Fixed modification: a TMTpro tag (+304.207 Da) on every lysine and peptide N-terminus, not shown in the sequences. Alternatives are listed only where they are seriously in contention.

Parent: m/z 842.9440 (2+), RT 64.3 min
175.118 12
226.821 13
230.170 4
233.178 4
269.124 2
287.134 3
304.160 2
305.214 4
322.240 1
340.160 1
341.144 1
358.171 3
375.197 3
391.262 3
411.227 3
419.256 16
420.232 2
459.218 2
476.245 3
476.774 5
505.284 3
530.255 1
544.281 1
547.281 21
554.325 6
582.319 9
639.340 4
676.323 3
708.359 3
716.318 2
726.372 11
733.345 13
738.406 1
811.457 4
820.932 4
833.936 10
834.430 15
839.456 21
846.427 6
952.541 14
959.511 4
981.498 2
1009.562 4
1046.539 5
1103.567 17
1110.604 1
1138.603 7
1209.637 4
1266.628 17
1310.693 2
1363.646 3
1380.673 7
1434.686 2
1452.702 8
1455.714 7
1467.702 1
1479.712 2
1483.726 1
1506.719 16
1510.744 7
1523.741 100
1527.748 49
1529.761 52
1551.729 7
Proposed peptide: NYGSLIGEATAER, probability 0.99
Modified residues: only the fixed ones
Formula: C66[13C]7H118N18[15N]2O25
Theoretical neutral mass: 1683.8753 Da
Mass error: -1.1 ppm
Bonds covered: 12 of 12
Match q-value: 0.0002
Peak identities: y1 175.12, y2-NH3 287.13, y2 304.16, whole tag 305.21, y3-NH3 358.17, y3 375.20, a1 391.26, b1 419.26, y4-NH3 459.22, y4 476.25, y5-NH3 530.26, y5 547.28, a2 554.33, b2 582.32, b3 639.34, y6 676.32, b4-H2O 708.36, y7-NH3 716.32, b4 726.37, y7 733.35, a5 811.46, precursor-H2O++ 833.94, precursor-NH3++ 834.43, b5 839.46, y8 846.43, b6 952.54, y9 959.51, b7 1009.56, y10 1046.54, y11 1103.57, a8 1110.60, b8 1138.60, b9 1209.64, y12 1266.63, b10 1310.69

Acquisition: The digesting enzyme was trypsin. Instrument | Orbitrap Fusion Lumos.